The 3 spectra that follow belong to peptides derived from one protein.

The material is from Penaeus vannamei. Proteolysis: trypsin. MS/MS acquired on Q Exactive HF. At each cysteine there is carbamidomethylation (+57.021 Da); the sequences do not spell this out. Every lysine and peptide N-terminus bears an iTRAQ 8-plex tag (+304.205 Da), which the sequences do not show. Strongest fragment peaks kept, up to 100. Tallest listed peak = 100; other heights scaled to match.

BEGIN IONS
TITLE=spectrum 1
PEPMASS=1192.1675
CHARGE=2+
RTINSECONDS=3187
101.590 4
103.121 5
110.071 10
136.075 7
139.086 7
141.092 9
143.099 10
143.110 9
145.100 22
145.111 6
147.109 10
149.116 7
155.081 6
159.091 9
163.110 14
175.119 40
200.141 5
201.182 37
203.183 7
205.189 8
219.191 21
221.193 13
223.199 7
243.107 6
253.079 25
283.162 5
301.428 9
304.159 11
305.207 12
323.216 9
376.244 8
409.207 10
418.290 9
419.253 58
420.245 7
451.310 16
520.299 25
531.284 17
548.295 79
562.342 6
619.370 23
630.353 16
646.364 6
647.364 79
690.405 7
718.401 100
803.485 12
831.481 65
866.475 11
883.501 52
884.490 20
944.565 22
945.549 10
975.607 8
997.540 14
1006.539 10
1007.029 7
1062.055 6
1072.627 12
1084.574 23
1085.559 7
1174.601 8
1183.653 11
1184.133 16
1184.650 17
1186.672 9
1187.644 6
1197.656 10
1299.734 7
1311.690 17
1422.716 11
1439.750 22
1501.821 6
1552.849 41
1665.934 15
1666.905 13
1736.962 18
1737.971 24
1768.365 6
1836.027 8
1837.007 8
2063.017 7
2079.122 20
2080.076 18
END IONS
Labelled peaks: int(PG) = 155.08; y1 = 175.12; int(QN) = 243.11; y2 = 304.16; b1 = 419.25; a2 = 520.30; y4 = 531.28; b2 = 548.30; a3 = 619.37; y5 = 630.35; b3 = 647.36; a4 = 690.41; b4 = 718.40; a5 = 803.49; b5 = 831.48; y8-NH3 = 866.48; y8 = 883.50; b6 = 944.57; y9 = 997.54; b7 = 1072.63; y10 = 1084.57; precursor-NH3²⁺ = 1183.65; b8 = 1186.67; y11 = 1197.66; b9 = 1299.73; y12 = 1311.69; y13-NH3 = 1422.72; y13 = 1439.75; y14 = 1552.85; y15 = 1665.93; y16 = 1736.96; y16 13C = 1737.97; y17 = 1836.03
Sequence: NEVAILQNLSNPGVVNLER
Confidence: 99%

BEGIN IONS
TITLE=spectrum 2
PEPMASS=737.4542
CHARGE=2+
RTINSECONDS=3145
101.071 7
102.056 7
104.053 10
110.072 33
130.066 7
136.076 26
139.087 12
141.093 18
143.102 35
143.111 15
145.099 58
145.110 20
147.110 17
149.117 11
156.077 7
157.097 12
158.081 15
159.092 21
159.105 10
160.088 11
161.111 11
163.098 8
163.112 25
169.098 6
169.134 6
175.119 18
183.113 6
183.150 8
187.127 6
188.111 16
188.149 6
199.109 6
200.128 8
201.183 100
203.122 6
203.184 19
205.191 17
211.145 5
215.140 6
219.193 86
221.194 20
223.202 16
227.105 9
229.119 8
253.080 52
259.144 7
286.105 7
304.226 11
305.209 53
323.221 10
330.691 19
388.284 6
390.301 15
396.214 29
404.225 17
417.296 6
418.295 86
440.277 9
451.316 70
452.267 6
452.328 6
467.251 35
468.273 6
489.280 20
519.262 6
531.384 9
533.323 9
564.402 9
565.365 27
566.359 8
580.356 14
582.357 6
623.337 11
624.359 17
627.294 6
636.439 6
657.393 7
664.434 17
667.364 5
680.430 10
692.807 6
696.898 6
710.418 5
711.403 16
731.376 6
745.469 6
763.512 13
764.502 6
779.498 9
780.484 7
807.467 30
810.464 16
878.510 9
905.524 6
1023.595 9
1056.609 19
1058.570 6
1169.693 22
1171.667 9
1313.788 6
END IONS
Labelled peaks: immonium E = 102.06; immonium M = 104.05; a1 = 390.30; b1 = 418.30; y1 = 451.32; b2 = 565.37; y2 = 580.36; a3 = 636.44; b3 = 664.43; y3 = 711.40; b4 = 763.51; y4 = 810.46; b6 = 1023.60; y6 = 1056.61
Sequence: IFVVMEK
Confidence: 99%

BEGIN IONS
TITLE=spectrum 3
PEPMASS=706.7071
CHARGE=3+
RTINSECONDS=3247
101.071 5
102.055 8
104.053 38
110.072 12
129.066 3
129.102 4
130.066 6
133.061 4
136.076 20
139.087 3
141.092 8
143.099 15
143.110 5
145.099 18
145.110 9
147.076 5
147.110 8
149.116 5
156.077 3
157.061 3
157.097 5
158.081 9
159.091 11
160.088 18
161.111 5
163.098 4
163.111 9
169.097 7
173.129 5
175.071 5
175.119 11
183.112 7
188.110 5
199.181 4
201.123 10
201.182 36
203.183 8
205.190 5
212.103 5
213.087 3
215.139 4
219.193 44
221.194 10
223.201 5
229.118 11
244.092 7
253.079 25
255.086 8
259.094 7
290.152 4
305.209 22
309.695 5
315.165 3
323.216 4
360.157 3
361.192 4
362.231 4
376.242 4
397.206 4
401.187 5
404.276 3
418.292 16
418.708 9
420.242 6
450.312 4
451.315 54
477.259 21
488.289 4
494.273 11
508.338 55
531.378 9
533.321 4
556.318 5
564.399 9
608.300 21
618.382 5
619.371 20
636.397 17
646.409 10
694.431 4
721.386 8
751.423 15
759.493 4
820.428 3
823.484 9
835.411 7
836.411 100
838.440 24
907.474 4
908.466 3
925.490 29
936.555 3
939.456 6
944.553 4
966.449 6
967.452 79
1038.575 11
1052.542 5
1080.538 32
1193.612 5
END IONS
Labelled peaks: immonium Q = 101.07; immonium M = 104.05; int(SS-CO) = 147.08; int(SS-H2O) = 157.06; int(LS-CO) = 173.13; int(SS) = 175.07; int(LS-H2O) = 183.11; int(LS) = 201.12; int(LD) = 229.12; int(DQ) = 244.09; intact tag = 305.21; int(DML) = 360.16; b1 = 362.23; y1 = 451.32; b2 = 477.26; y2 = 508.34; b3 = 608.30; y3-H2O = 618.38; y3-NH3 = 619.37; y3 = 636.40; b4 = 721.39; y4 = 751.42; b5 = 836.41; y6-H2O = 907.47; y6-NH3 = 908.47; y6 = 925.49; a6 = 939.46; b6 = 967.45; y7 = 1038.58; a7 = 1052.54; b7 = 1080.54; b8 = 1193.61
Sequence: GDMLDMILSSDQGK
Confidence: 99%

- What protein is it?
  Putative serine/threonine-protein kinase D3 isoform X2 (C7M84_006025, A0A3R7SUA9).

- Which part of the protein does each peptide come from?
  NEVAILQNLSNPGVVNLER (361-379), IFVVMEK (387-393), GDMLDMILSSDQGK (396-409).

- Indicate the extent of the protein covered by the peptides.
  6% (40 of 625 residues).